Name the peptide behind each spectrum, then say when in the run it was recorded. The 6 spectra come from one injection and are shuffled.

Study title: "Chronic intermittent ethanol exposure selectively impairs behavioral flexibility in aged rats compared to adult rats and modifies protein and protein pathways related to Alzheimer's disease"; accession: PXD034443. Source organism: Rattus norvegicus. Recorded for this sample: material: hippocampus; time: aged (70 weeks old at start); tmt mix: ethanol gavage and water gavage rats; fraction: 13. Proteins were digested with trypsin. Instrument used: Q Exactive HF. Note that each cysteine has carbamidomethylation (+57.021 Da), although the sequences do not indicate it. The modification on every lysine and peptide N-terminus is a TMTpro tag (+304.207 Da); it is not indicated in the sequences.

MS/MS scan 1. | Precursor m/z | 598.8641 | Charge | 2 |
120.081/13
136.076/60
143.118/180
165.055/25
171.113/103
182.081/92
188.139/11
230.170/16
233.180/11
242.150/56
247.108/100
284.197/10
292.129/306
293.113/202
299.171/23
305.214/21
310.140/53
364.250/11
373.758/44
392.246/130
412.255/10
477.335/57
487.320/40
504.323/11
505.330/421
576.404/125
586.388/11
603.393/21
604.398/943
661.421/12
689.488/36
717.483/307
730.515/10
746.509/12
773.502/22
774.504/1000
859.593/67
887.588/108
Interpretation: SLVIGLQY
Estimated confidence: 99%
Labelled peaks:
136.076 Imm-Y
143.118 IG-CO internal
171.113 IG internal
182.081 y1
242.150 LQ internal
284.197 IGL internal
292.129 y2-H2O
293.113 y2-NH3
299.171 GLQ internal
305.214 intact tag
310.140 y2
364.250 a1
392.246 b1
412.255 IGLQ internal
477.335 a2
487.320 b2-H2O
505.330 b2
576.404 a3
586.388 b3-H2O
604.398 b3
689.488 a4
717.483 b4
746.509 a5
774.504 b5
859.593 a6
887.588 b6
RT: 93.8 min

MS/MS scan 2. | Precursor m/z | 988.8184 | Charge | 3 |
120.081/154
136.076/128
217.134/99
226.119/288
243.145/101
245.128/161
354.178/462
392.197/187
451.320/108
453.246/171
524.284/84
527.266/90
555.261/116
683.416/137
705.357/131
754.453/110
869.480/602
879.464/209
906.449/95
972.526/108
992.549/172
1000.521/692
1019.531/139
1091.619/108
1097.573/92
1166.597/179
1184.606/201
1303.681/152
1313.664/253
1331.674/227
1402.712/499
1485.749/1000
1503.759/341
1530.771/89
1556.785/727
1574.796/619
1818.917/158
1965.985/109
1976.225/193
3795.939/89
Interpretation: IQHADMPSFATAPFFYMPQQVAY
Estimated confidence: 99%
Labelled peaks:
120.081 Imm-F
136.076 Imm-Y
217.134 PF-CO internal
226.119 PQ internal
245.128 PF internal
354.178 PQQ internal
392.197 PFF internal
453.246 PQQV internal
524.284 PQQVA internal
555.261 PFFY internal
683.416 b3
705.357 y6
754.453 b4
869.480 b5
972.526 a6
1000.521 b6
1097.573 b7
1166.597 b8-H2O
1184.606 b8
1303.681 a9
1313.664 b9-H2O
1331.674 b9
1402.712 b10
1485.749 b11-H2O
1503.759 b11
1556.785 b12-H2O
1574.796 b12
1818.917 b14
1965.985 b15
RT: 100.5 min

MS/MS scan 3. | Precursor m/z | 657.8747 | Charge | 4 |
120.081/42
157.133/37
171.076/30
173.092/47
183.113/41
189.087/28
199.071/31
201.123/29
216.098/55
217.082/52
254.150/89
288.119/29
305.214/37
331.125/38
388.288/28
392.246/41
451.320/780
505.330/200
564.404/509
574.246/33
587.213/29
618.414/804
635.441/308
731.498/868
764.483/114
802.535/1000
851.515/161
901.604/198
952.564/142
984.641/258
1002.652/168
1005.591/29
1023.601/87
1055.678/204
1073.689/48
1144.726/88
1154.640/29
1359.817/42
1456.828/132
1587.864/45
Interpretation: SIILAVTAANTDMATSEALK
Estimated confidence: 99%
Labelled peaks:
171.076 TS-H2O internal
173.092 TA internal
183.113 VT-H2O internal
189.087 TS internal
199.071 TD-H2O internal
201.123 VT internal
216.098 NT internal
217.082 TD internal
288.119 SEA internal
305.214 intact tag
331.125 NTD internal
392.246 b1
451.320 y1
505.330 b2
564.404 y2
618.414 b3
635.441 y3
731.498 b4
764.483 y4
802.535 b5
851.515 y5
901.604 b6
952.564 y6
984.641 b7-H2O
1002.652 b7
1005.591 y7-H2O
1023.601 y7
1055.678 b8-H2O
1073.689 b8
1144.726 b9
1154.640 y8
1359.817 b11
1456.828 b12-H2O
1587.864 b13-H2O
RT: 93.8 min

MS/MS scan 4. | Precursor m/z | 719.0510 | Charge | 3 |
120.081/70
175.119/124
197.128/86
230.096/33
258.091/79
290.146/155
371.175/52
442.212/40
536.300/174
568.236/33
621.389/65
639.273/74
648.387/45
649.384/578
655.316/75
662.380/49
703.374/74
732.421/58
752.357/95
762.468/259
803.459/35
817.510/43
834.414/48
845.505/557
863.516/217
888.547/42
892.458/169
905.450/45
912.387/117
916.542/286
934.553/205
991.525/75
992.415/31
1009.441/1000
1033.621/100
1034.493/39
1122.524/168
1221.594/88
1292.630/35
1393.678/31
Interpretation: SSGILTAVLPCLAYDDR
Estimated confidence: 99%
Labelled peaks:
175.119 y1
230.096 PC-CO internal
258.091 PC internal
290.146 y2
371.175 LPC internal
442.212 PCLA internal
536.300 b3
568.236 y4
621.389 a4
639.273 y5
649.384 b4
752.357 y6
762.468 b5
845.505 b6-H2O
863.516 b6
912.387 y7
916.542 b7-H2O
934.553 b7
992.415 y8-NH3
1009.441 y8
1033.621 b8
1122.524 y9
1221.594 y10
1292.630 y11
1393.678 y12
RT: 94.9 min

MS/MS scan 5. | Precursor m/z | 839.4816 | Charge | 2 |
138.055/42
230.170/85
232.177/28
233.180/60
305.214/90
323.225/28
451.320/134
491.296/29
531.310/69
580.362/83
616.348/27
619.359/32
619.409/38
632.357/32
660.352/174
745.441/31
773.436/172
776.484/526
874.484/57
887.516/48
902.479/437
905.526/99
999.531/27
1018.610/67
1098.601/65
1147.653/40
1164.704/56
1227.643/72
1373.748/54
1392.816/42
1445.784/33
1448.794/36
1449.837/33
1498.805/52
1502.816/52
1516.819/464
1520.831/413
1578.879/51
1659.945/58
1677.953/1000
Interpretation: PEELEPVEK
Estimated confidence: 99%
Labelled peaks:
305.214 intact tag
451.320 y1
531.310 b2
580.362 y2
632.357 a3
660.352 b3
745.441 a4
773.436 b4
776.484 y4
874.484 a5
887.516 y5-H2O
902.479 b5
905.526 y5
999.531 b6
1018.610 y6
1098.601 b7
1147.653 y7
1227.643 b8
1677.953 precursor
RT: 56.8 min

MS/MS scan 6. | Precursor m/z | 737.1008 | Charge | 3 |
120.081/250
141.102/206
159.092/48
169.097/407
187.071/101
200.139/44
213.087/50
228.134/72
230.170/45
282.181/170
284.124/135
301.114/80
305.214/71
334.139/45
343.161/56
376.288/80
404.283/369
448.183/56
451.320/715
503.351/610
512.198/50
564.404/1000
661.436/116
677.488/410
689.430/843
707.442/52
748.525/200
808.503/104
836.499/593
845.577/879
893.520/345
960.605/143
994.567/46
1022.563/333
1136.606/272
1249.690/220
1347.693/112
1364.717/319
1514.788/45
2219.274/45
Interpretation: VVWFGENLDPAILK
Estimated confidence: 99%
Labelled peaks:
120.081 Imm-F
141.102 PA-CO internal
159.092 Imm-W
169.097 PA internal
187.071 GE internal
200.139 NL-CO internal
213.087 DP internal
228.134 NL internal
282.181 PAI internal
284.124 DPA internal
301.114 GEN internal
305.214 intact tag
334.139 FGE internal
343.161 NLD internal
376.288 a1
404.283 b1
448.183 FGEN internal
451.320 y1
503.351 b2
564.404 y2
661.436 a3
677.488 y3
689.430 b3
748.525 y4
808.503 a4
836.499 b4
845.577 y5
893.520 b5
960.605 y6
994.567 a6
1022.563 b6
1136.606 b7
1249.690 b8
1347.693 b9-NH3
1364.717 b9
1514.788 b11-H2O
RT: 99.1 min